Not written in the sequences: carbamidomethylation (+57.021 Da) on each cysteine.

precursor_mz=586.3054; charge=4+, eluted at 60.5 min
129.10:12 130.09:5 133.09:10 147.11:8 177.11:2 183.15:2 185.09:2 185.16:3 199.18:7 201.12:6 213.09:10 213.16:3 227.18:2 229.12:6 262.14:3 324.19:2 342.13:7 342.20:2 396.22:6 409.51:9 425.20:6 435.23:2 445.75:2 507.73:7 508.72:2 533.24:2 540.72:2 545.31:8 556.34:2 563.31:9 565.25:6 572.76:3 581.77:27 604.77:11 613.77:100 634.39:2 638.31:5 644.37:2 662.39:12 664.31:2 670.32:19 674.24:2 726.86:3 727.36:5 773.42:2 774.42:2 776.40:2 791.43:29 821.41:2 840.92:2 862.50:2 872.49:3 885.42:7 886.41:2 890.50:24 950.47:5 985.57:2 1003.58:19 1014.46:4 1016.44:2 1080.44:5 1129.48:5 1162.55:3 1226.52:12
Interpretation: KVSFTVEVLLPDEGM[Oxidation]QKYDK (confidence 0.99)
Molecular formula: C105H168N24O34S; Calculated mass: 2341.1875 Da; Mass error: +2.1 ppm; Backbone bonds with an ion: 12 of 19; Protein: SEC14-like protein 3 (SEC14L3, Q9UDX4); Residues: 376-395; Organism: Homo sapiens; Measured neutral mass: 2341.192 Da; Stretches of unproven order: K1-T5, G14-K17
Fragment ions:
y1-H2O 129.10
y1-NH3 130.09
y1 147.11
PD-CO internal 185.09
VL-CO internal 185.16
LL-CO internal 199.18
TV internal 201.12
PD internal 213.09
VL internal 213.16
LL internal 227.18
VE internal 229.12
y2 262.14
EVL-H2O internal 324.19
PDE internal 342.13
EVL internal 342.20
b7++ 396.22
y10+++ 409.51
y3 425.20
VSFT internal 435.23
b8++ 445.75
y8++ 507.73
y9-CH4SO++ 533.24
b5-H2O 545.31
b5 563.31
y9++ 565.25
y10-CH4SO++ 581.77
y10-H2O++ 604.77
y10++ 613.77
a6 634.39
y11-CH4SO++ 638.31
b6 662.39
y11++ 670.32
PDEGM[Oxidation]Q internal 674.24
y12++ 726.86
y12++ M+1 727.36
b7-H2O 773.42
y13++ 776.40
b7 791.43
y14++ 840.92
b8-H2O 872.49
y7 885.42
b8 890.50
b9-H2O 985.57
b9 1003.58
y8 1014.46
y9 1129.48
y10 1226.52

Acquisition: Species of origin: Homo sapiens. The digestion used trypsin. Peptides were fragmented with HCD.